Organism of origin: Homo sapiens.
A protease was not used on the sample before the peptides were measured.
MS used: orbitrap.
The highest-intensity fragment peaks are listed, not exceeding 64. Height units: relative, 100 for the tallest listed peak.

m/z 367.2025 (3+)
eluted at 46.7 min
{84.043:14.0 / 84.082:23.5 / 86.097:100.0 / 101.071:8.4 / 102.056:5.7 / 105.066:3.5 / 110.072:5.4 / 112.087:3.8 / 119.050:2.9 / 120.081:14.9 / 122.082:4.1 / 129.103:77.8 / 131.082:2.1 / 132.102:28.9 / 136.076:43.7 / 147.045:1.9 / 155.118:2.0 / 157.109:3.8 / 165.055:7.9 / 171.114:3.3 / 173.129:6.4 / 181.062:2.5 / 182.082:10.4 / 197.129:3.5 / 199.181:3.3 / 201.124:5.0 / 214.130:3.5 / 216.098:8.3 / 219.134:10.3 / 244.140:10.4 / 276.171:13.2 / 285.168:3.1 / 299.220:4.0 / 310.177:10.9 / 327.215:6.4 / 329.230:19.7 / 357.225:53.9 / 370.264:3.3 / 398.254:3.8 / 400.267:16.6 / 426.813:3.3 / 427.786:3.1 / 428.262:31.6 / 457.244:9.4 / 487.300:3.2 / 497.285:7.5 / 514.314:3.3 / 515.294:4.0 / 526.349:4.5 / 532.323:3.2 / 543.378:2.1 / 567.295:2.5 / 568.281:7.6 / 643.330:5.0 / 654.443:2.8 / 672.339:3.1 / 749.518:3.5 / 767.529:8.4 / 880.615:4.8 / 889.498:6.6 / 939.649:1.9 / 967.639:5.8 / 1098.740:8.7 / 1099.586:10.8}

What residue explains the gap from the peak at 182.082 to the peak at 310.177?
Peak-to-peak difference 128.095; matches lysine (K), residue mass 128.095.

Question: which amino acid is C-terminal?
The residue is tyrosine (Y).

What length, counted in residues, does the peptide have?
Its length is 9 residues.

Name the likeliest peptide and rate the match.
RSLASQFKY (confidence 99%)

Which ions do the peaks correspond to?
86.10: Imm-L/I
357.23: b3
136.08: Imm-Y
428.26: b4
84.08: Imm-K-17
329.23: a3
400.27: a4
120.08: Imm-F
276.17: FK internal
310.18: y2
1099.59: parent
244.14: b2
182.08: y1
457.24: y3
101.07: Imm-Q
216.10: SQ internal
568.28: y4-17
497.29: b5-18
173.13: SL-28 internal
201.12: SL internal
515.29: b5
112.09: Imm-R-17
487.30: a5
672.34: y5
567.30: y4-18
Probable second peptide in the scan: RQLKKLISL (3+), giving y1 132.10, y2 219.13, b2 285.17, b3 398.25, b4 526.35, b5 654.44, b6 767.53, b7 880.62, b8 967.64